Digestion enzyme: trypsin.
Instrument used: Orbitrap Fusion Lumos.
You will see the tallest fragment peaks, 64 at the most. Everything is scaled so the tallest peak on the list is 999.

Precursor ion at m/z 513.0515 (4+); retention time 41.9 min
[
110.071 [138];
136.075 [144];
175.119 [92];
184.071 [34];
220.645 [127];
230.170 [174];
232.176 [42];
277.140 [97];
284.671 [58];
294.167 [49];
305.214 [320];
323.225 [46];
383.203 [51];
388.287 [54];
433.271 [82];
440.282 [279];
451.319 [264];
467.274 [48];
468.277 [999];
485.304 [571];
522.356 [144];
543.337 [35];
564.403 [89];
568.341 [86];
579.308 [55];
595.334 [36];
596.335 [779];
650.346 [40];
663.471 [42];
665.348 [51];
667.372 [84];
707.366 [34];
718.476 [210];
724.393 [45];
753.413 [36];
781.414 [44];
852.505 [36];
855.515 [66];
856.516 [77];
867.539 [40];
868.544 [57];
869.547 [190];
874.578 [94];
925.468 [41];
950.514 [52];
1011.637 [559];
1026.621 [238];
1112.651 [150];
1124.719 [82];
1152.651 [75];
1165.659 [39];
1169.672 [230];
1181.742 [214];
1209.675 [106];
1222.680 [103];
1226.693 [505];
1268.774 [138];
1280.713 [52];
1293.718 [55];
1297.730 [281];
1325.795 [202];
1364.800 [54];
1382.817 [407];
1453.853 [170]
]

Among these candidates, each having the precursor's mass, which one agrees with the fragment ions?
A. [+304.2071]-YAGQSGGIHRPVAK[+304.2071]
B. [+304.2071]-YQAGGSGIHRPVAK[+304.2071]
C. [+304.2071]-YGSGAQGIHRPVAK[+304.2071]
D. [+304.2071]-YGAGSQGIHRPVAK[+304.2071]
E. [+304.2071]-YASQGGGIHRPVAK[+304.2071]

B, that is, [+304.2071]-YQAGGSGIHRPVAK[+304.2071]. Number of matched b and y ions: 13 for A, 17 for B, 9 for C, 11 for D and 9 for E.

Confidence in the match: near certain, 99%
Fragment assignments:
451.319,y1
522.356,y2
718.476,y4
874.578,y5
1011.637,y6
1124.719,y7
1181.742,y8
1268.774,y9
1325.795,y10
1382.817,y11
1453.853,y12
468.277,b1
596.335,b2
667.372,b3
724.393,b4
781.414,b5
925.468,b7
1364.800,y11-H2O
579.308,b2-NH3
650.346,b3-NH3
707.366,b4-NH3
440.282,a1
568.341,a2
294.167,internal HR
110.071,immonium H
136.075,immonium Y
305.214,cleaved tag